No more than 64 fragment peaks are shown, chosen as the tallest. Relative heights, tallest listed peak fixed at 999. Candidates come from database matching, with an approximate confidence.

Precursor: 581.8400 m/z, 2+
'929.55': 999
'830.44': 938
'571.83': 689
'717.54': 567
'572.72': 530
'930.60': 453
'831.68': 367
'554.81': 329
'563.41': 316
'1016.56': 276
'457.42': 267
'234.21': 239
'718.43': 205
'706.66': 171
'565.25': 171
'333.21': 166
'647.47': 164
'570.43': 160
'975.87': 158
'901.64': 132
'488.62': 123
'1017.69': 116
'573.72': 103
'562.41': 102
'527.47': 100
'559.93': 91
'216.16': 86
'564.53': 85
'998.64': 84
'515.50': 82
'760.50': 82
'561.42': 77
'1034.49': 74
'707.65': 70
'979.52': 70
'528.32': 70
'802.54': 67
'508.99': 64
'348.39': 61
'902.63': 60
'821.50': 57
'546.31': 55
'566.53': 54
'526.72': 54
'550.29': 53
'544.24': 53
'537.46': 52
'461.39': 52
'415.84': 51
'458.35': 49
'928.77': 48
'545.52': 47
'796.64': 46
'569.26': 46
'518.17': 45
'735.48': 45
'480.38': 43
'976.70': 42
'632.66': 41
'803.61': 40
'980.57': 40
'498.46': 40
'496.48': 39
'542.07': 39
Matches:
#1 (cam)-RQDLFIVSK	0.60
Precursor neutral mass: 1161.665 Da
Fragment ions:
  929.55 b7
  830.44 b6
  717.54 b5
  930.60 b7 iso1
  1016.56 b8
  457.42 b3
  234.21 y2
  718.43 b5 iso1
  706.66 y6
  333.21 y3
  570.43 b4
  901.64 a7
  1017.69 b8 iso1
  216.16 y2-18
  998.64 b8-18
  707.65 y6 iso1
  802.54 a6
  821.50 y7
  458.35 b3 iso1

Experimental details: The sample was sourced from Mus musculus. Conditions of this sample: run type: fraction series; material: bone marrow-derived macrophage conditioned medium; medium: serum-free medium; time: 24 hours culture; extract: SDS-PAGE gel slices, in-gel trypsin digest. The digesting enzyme was trypsin. Source instrument: LTQ Orbitrap. Expect fragment mass errors of up to 0.5 m/z.